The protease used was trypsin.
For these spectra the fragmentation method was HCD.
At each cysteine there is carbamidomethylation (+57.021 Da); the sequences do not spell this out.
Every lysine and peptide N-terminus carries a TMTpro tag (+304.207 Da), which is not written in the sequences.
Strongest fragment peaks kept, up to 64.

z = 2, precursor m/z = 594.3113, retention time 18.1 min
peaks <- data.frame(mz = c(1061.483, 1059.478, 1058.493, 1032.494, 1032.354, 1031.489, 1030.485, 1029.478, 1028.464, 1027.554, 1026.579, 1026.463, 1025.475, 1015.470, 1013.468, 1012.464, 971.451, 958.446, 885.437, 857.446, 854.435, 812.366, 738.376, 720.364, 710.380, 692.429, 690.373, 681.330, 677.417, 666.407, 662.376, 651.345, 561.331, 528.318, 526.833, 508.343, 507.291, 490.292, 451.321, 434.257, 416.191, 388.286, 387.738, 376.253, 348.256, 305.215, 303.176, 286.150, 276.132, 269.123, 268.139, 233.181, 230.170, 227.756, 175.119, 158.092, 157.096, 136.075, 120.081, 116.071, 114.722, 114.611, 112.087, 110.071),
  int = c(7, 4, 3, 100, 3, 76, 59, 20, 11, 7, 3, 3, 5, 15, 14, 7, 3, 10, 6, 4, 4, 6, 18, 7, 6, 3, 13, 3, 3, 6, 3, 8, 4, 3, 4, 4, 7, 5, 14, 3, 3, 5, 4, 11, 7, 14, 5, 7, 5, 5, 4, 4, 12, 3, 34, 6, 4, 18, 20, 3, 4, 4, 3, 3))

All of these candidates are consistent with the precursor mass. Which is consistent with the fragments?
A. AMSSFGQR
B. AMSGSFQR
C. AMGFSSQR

(B)
b and y ions with a match: 7 for A, 9 for B and 7 for C.

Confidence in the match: 99%
What each peak is: 175.119 (y1+); 303.176 (y2+); 681.330 (y6+); 812.366 (y7+); 376.253 (b1+); 507.291 (b2+); 651.345 (b4+); 738.376 (b5+); 885.437 (b6+); 158.092 (y1-NH3+); 286.150 (y2-NH3+); 720.364 (b5-H2O+); 348.256 (a1+); 710.380 (a5+); 857.446 (a6+); 112.087 (imm. R-NH3); 120.081 (imm. F); 305.215 (cleaved tag)